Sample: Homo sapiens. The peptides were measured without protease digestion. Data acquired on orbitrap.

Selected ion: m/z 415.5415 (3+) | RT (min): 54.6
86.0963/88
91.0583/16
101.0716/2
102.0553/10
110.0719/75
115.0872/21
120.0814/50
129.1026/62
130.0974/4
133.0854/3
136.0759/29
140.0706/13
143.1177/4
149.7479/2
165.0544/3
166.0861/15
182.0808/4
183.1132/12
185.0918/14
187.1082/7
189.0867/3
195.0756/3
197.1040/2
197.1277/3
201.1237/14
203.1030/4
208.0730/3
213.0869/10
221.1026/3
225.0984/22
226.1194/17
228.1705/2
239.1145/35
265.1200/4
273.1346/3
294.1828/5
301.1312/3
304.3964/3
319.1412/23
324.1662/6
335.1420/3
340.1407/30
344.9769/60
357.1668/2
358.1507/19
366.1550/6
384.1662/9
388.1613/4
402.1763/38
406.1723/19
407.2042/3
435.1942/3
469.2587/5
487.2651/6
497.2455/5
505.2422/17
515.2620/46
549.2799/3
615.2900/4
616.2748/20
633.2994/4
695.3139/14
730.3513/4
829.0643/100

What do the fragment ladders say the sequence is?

At charge 3+, a precursor m/z of 415.5415 gives a neutral mass of 1243.603 Da.

For the y series, read from the C-terminus and start from water plus a proton (19.018):
y1 182.0808: +163.0630 = Y
y2 319.1412: +137.0604 = H
y3 406.1723: +87.0311 = S
y4 505.2422: +99.0699 = V
y5 633.2994: +128.0572 = Q
y6 730.3513: +97.0519 = P
Difference between MH+ and the last y ion: 514.26 = unidentified residues

b ions, from the N-terminus, starting at a proton (1.007):
b2 239.1145: +238.1072 = a gap that could be H + T
b3 402.1763: +163.0618 = Y
b4 515.2620: +113.0857 = L/I

Together the steps give <238.1072>YLPQVSHY, with each open stretch written as its mass. Mass does not tell L from I, so L stands for either.

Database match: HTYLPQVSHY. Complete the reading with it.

238.1072: HT, 238.107 by calculation
The peptide's calculated mass is 1243.599 Da.

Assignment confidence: firm
Identified fragments: immonium L/I at 86.0963, immonium Q at 101.0716, immonium H at 110.0719, immonium Y at 136.0759, y1+ at 182.0808, int(VS) at 187.1082, int(SH-CO) at 197.1040, b2-H2O+ at 221.1026, int(SH) at 225.0984, int(PQ) at 226.1194, b2+ at 239.1145, int(TY) at 265.1200, y2-H2O+ at 301.1312, y2+ at 319.1412, int(VSH) at 324.1662, y6-NH3++ at 357.1668, b3-H2O+ at 384.1662, y3-H2O+ at 388.1613, b3+ at 402.1763, y3+ at 406.1723, a4+ at 487.2651, b4-H2O+ at 497.2455, y4+ at 505.2422, b4+ at 515.2620, int(PQVSH) at 549.2799, y5-H2O+ at 615.2900, y5-NH3+ at 616.2748, y5+ at 633.2994, y6+ at 730.3513